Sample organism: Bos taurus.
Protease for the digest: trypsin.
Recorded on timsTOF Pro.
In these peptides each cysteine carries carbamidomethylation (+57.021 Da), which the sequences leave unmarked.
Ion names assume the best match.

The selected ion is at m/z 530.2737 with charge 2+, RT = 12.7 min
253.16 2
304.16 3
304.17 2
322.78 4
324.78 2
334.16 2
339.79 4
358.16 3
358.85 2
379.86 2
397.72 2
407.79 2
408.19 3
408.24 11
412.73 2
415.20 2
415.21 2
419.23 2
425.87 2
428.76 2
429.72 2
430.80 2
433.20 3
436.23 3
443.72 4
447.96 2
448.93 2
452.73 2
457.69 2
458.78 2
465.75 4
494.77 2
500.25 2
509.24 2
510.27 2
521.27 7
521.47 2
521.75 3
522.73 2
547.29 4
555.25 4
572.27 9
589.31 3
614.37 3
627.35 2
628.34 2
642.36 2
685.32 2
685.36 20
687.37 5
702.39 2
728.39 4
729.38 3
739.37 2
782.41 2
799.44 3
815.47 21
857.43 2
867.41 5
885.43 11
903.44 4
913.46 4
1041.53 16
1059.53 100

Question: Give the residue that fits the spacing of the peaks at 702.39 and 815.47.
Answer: Observed difference: 113.08. Matching residue: leucine or isoleucine (L/I). Residue mass: 113.08.

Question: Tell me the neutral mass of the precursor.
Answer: Mass (neutral) 1058.533 Da, computed as (m/z − 1.00728) × 2.

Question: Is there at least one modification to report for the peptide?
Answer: Negative.

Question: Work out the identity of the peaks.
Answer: y2 304.16 | y3 433.20 | y4 589.31 | y5 702.39 | y6 815.47 | y6 2+ 408.24 | y7 2+ 465.75 | b3 358.16 | b5 627.35 | b7 885.43 | y3-H2O 415.20 | y4-NH3 572.27 | y5-NH3 685.36 | y7-NH3 913.46 | b6-NH3 739.37 | b7-H2O 867.41 | a7 857.43 | precursor-H2O 2+ 521.27 | precursor-NH3 2+ 521.75 | precursor 1059.53

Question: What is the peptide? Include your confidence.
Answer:
1. EDLIREER | very high, 99%